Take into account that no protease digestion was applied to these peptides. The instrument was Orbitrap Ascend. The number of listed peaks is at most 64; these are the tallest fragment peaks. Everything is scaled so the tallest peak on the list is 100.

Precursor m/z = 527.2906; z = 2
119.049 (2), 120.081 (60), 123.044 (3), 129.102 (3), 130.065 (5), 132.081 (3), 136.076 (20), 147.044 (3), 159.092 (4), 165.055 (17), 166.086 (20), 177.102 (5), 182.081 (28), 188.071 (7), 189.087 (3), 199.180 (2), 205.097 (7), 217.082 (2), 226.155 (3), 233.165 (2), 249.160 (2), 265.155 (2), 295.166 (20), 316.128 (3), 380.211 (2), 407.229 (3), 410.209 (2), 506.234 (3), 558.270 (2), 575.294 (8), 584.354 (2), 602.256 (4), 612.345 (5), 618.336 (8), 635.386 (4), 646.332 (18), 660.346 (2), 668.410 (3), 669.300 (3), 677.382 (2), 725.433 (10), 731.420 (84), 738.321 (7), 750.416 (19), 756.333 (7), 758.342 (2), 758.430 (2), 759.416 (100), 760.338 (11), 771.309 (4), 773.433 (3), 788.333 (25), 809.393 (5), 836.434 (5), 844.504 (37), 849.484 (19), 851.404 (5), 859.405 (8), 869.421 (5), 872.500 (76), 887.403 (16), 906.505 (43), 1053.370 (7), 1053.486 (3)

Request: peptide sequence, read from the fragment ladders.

Neutral precursor mass: 1052.567 Da, from m/z 527.2906 at charge 2+.

y-ion series, C-terminus onward, starting at 19.018 (water plus a proton):
y1 182.081: +163.063 = Y
y2 295.166: +113.085 = L/I
y ion 635.386: +340.220 = a stretch of undetermined residues
y ion 750.416: +115.030 = D
y ion 849.484: +99.068 = V
y ion 906.505: +57.021 = G
Subtracting the last y ion from MH+: 147.07 = F

b series, read from the N-terminus, starting from a proton (1.007):
b2 205.097: +204.090 = a gap, perhaps F + G
b ion 575.294: +370.197 = a stretch of undetermined residues
b ion 646.332: +71.038 = A
b ion 759.416: +113.084 = L/I
b ion 872.500: +113.084 = L/I
From: last b ion; to: whole peptide (MH+ - H2O); difference: 163.06 = Y

b 575.294 plus y 635.386 differs from the neutral mass plus two protons by 156.10 = R

The peptide in the match is FGVDRAILY, at 1052.565 Da by calculation. The mass differences alone cannot distinguish L from I.

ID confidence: 99%
Peak assignments: 182.081 y1; 295.166 y2; 635.386 y5; 750.416 y6; 849.484 y7; 906.505 y8; 205.097 b2; 575.294 b5; 646.332 b6; 759.416 b7; 380.211 b7(2+); 872.500 b8; 558.270 b5-17; 177.102 a2; 618.336 a6; 731.420 a7; 844.504 a8; 120.081 imm F; 136.076 imm Y